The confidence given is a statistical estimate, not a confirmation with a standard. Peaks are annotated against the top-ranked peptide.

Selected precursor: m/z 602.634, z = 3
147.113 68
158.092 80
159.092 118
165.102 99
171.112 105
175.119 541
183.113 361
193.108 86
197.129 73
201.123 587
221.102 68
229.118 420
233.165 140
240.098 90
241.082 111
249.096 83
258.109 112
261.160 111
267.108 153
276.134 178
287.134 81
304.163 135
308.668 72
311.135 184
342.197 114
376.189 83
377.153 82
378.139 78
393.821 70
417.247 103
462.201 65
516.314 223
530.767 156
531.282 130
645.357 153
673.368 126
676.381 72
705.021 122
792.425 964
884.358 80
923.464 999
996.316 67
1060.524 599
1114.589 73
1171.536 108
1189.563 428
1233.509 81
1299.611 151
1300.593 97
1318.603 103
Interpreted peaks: y1 +R (175.119); y2 +E (304.163); y3 +L (417.247); y4 +V (516.314); y5 +E (645.357); y6 +F (792.425); y7 +M (923.464); y8 +H (1060.524); y8++ (530.767); y9 +E (1189.563); b2 +LD (229.118); y1-NH3 (158.092); y2-NH3 (287.134); y10-H2O (1299.611); y10-NH3 (1300.593); a2 (201.123); int. LF-CO (233.165); int. QE-H2O (240.098); int. EH-H2O (249.096); int. QE (258.109); int. LF (261.160); int. EH (267.108); int. FQ (276.134); int. DLF (376.189)
Rank 1: LDLFQEHMFEVLER
Probability correct: 99%
PTMs: none | Intensity explained: 71% | Cleavages seen: 10 of 13 | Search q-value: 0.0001 | Protein: Protein polybromo-1 (PBRM1, Q86U86) | Residues: 837-850 | Organism: Homo sapiens | Measured neutral mass: 1804.880 Da | Order not shown by the fragments: L1-D2, L3-Q5

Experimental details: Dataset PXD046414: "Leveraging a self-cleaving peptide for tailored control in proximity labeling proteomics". The sample material stems from Homo sapiens. Digest: trypsin. Measurements were performed with Q Exactive HF as the instrument. Fragment m/z values are singly charged equivalents where a charge could be assigned, and as recorded otherwise.